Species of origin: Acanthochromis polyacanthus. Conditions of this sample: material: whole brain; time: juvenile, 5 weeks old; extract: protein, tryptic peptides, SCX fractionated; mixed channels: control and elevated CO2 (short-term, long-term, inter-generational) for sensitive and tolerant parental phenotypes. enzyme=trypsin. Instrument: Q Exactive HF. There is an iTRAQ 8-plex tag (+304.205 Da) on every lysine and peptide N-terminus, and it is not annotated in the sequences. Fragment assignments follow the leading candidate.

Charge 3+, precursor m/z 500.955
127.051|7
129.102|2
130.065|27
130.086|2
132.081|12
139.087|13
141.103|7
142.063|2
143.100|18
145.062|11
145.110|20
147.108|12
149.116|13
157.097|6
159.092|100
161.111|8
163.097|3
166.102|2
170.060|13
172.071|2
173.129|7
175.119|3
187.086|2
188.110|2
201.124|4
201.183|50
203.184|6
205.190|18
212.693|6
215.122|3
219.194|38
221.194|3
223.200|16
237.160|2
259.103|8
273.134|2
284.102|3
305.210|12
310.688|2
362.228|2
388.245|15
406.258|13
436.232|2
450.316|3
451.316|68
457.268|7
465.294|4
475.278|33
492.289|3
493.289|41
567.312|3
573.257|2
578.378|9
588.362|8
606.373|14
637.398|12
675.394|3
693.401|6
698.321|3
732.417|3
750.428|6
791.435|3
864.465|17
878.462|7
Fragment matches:
ion	m/z
y1+ +K	451.316
y2+ +W	637.398
b1+ +T	406.258
b2+ +S	493.289
b3+ +I	606.373
b4+ +S	693.401
b5+ +G	750.428
b6+ +N	864.465
y2-NH3++	310.688
y4-NH3+	791.435
y5-NH3+	878.462
b2-H2O+	475.278
b3-H2O+	588.362
b4-H2O+	675.394
b5-H2O+	732.417
a2+	465.294
a3+	578.378
int. SG-H2O	127.051
int. SG	145.062
int. GN	172.071
int. SI-CO	173.129
int. SI	201.124
int. SGN	259.103
immonium W	159.092
intact tag	305.210
ID: TSISGNWK
P(correct): 0.90
Matched intensity: 53%; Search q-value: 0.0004; Precursor neutral mass: 1499.843 Da